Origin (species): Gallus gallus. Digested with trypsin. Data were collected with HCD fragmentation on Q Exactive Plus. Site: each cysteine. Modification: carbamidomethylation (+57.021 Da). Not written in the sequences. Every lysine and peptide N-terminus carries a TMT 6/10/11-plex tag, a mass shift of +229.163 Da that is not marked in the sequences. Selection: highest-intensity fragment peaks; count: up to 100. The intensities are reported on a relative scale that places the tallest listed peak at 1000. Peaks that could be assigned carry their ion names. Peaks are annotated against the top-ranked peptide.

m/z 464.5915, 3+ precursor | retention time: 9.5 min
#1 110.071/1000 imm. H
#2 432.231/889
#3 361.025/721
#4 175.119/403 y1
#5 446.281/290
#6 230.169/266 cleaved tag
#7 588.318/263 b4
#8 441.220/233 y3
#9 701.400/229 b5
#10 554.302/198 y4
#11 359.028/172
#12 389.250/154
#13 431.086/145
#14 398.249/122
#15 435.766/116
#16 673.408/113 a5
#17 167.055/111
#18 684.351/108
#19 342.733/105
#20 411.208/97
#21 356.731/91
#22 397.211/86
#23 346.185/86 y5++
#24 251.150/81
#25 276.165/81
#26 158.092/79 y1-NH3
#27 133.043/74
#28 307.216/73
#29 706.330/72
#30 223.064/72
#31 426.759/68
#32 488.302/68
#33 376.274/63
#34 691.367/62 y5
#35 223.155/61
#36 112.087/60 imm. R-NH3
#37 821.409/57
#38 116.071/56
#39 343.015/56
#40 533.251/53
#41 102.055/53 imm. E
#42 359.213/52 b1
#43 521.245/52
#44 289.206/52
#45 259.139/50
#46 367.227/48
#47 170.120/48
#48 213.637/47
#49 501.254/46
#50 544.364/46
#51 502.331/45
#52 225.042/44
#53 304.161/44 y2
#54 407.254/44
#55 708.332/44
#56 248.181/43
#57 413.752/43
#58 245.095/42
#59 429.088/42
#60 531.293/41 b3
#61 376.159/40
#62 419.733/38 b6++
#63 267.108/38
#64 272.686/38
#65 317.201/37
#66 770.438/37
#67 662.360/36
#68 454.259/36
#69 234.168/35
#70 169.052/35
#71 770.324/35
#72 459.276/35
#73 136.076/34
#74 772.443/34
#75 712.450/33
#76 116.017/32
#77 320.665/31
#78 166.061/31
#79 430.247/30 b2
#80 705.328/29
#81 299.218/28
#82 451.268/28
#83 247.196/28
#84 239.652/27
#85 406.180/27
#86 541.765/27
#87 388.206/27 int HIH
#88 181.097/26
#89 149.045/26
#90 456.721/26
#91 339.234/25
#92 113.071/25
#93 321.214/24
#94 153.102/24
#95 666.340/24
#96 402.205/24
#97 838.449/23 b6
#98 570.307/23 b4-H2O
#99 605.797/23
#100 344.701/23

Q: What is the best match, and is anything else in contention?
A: EATGLHIHER - 0.99